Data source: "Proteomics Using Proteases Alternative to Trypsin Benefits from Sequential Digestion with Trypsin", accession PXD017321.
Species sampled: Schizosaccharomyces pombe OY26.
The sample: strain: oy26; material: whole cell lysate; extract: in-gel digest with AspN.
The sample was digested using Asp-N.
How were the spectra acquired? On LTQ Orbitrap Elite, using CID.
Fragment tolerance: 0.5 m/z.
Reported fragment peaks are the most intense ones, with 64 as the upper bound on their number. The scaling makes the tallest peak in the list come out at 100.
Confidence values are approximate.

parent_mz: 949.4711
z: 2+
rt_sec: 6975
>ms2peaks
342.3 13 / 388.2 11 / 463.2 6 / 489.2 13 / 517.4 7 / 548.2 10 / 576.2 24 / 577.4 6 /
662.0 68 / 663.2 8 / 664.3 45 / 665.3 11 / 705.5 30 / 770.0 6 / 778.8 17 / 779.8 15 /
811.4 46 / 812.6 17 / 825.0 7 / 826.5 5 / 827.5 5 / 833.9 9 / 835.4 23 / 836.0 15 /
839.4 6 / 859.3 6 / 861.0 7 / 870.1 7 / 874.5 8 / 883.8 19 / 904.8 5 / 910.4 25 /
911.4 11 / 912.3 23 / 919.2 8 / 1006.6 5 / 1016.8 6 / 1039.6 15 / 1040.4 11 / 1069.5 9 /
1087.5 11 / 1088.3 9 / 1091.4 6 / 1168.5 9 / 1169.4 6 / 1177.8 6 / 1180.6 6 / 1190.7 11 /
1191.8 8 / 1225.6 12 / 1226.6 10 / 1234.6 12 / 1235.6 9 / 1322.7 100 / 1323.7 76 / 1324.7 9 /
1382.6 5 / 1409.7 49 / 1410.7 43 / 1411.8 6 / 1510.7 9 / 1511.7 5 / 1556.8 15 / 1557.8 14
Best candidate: DIIFSPGEEVFFERVGG
Conf.: 0.99
Modifications: none; Theoretical neutral mass: 1896.9258 Da; Share of listed intensity explained: 80%; Bond coverage: 13 of 16; Protein match: Probable peptidyl-prolyl cis-trans isomerase C27F1.06c (SPAC27F1.06c, Q10175); Residues: 95-111; Species: Schizosaccharomyces pombe; Stretches of unproven order: D1-I2, V15-G17
Matched peaks:
  1322.7 y12
  1323.7 y12 M+1
  662.0 y12²⁺
  1409.7 y13
  811.4 y7
  664.3 y6
  1410.7 y13 M+1
  705.5 y13²⁺
  910.4 y8
  576.2 b5
  835.4 y15²⁺
  778.8 y14²⁺
  812.6 y7 M+1
  1556.8 y14
  1039.6 y9
  1557.8 y14 M+1
  489.2 b4
  342.3 b3
  1234.6 b11
  1225.6 y11
  911.4 y8 M+1
  665.3 y6 M+1
  388.2 y4
  1040.4 y9 M+1
  1087.5 b10
  548.2 a5
  1226.6 y11 M+1
  1235.6 b11 M+1
  1168.5 y10
  1069.5 b10-H2O
  1510.7 b13
  833.9 b14²⁺
  1088.3 b10 M+1
  517.4 y5
  1169.4 y10 M+1
  770.0 y14-H2O²⁺
  859.3 b8
  577.4 b5 M+1
  826.5 y15-H2O²⁺
  1511.7 b13 M+1